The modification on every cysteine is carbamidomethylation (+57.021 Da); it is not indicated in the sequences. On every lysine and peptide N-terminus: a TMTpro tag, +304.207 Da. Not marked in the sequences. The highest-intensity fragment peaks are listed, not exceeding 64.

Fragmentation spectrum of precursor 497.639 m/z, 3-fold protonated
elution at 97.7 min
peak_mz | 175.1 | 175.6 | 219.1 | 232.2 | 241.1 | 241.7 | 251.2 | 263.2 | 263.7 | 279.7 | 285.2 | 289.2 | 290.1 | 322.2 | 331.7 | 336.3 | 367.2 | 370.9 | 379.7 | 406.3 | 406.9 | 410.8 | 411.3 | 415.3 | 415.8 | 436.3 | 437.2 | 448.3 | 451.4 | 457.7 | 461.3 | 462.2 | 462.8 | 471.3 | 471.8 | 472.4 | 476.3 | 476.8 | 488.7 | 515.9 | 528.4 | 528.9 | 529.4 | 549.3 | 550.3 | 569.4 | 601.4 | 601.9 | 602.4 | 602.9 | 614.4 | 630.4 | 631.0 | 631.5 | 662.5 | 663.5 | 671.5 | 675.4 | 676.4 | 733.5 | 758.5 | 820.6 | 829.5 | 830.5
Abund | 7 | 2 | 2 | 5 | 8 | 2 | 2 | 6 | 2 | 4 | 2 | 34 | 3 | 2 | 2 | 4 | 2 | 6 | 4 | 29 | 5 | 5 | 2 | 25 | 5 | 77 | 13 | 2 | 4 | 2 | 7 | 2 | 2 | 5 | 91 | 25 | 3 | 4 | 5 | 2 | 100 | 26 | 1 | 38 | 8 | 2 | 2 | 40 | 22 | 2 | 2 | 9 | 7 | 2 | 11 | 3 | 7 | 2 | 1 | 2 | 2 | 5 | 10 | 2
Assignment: GVPISAILFGGR, high
Formula: C63[13C]7H116N16[15N]2O17; Matched intensity: 74%; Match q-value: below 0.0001; Measured neutral mass: 1489.895 Da
Fragment matches: 175.1 (y1 +R), 232.2 (y2 +G), 289.2 (y3 +G), 436.3 (y4 +F), 549.3 (y5 +L), 662.5 (y6 +I), 331.7 (y6²⁺), 733.5 (y7 +A), 820.6 (y8 +S), 410.8 (y8²⁺), 461.3 (b2 +GV), 671.5 (b4 +PI), 758.5 (b5 +S), 829.5 (b6 +A), 415.3 (b6²⁺), 471.8 (b7²⁺ +I), 528.4 (b8²⁺ +L), 601.9 (b9²⁺ +F), 630.4 (b10²⁺ +G), 406.3 (b6-H2O²⁺), 462.8 (b7-H2O²⁺), 437.2 (y4 13C), 462.2 (b2 13C), 550.3 (y5 13C), 663.5 (y6 13C), 830.5 (b6 13C)

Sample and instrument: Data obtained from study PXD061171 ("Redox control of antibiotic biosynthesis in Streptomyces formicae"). Sample organism: Streptomyces formicae. Sample conditions: material: whole-cell biomass; medium: SFM agar; time: 5 days growth. Enzymatic digestion was performed using trypsin. Fragmentation by CID; spectra measured on Orbitrap Eclipse. The fragment scans are low resolution (about ±0.5 m/z).